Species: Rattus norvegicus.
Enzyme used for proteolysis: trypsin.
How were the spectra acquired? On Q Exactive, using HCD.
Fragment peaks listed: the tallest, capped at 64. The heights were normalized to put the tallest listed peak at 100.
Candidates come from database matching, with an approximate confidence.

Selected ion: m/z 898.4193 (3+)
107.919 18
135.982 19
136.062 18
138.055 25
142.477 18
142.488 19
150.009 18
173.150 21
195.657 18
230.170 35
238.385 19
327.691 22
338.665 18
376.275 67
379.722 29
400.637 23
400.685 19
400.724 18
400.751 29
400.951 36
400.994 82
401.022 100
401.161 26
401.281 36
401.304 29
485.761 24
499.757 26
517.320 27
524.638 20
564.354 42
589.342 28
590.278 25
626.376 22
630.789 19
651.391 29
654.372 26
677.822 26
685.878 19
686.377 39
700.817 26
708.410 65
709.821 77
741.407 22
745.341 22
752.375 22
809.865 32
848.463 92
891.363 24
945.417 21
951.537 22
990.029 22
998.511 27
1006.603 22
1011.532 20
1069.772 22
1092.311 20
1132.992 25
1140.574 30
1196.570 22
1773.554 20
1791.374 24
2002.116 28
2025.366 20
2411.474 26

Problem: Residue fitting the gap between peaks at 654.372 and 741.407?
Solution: Observed 87.035, residue mass 87.032, matched to serine (S).

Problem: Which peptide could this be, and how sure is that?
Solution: (+229.16)-VSTHSQEM(+15.99)DTGAEYGM(+15.99)GSSTK(+229.16), probability 0.99

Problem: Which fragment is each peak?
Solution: y1 +K(+229.16) (376.275), y3 +ST (564.354), y4 +S (651.391), y5 +G (708.410), b3 +(+229.16)-VST (517.320), b4 +H (654.372), b4++ (327.691), b5 +S (741.407), b7 +QE (998.511), b7++ (499.757), b9++ +M(+15.99)D (630.789), b11++ +TG (709.821), b12++ +A (745.341), b13++ +E (809.865), y7-CH4SO (848.463), y8-CH4SO (1011.532), y9-CH4SO (1140.574), b9-CH4SO (1196.570), b11-H2O++ (700.817), cleaved tag (230.170)

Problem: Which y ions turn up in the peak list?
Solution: y1, y3, y4 and y5.